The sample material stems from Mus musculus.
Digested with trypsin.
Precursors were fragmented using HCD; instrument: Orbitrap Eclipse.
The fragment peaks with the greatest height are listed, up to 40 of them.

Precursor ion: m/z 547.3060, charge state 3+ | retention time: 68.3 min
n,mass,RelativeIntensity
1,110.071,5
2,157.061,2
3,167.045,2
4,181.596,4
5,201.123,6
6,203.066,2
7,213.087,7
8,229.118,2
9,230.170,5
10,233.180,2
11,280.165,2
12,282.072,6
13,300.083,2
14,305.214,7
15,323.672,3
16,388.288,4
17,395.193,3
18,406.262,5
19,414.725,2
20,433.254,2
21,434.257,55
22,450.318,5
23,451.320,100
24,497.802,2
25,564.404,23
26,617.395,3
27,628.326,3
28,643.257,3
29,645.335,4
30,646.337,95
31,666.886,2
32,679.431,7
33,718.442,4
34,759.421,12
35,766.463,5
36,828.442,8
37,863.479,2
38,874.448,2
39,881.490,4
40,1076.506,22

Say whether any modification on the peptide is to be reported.
Yes, it bears a TMTpro tag on the N-terminus, formylation on S5 and a TMTpro tag on K9.

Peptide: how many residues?
Residue count: 9.

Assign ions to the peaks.
201.12 -> internal-DL-CO; 203.07 -> internal-S(fo)S; 213.09 -> internal-PD; 229.12 -> internal-DL; 305.21 -> tag ion; 406.26 -> a1; 434.26 -> b1; 451.32 -> y1; 564.40 -> y2; 628.33 -> b3-H2O; 643.26 -> internal-PDLS(fo)SD; 646.34 -> b3; 679.43 -> y3; 759.42 -> b4; 766.46 -> y4; 863.48 -> y5-H2O; 874.45 -> b5; 881.49 -> y5; 1076.51 -> b7

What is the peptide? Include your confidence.
* (tmtpro)-EPDLS(fo)SDIK(tmtpro), 0.85
* (tmtpro)-EPDLSS(fo)DIK(tmtpro), 0.05
The fragments leave the site open.

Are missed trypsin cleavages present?
Zero missed sites.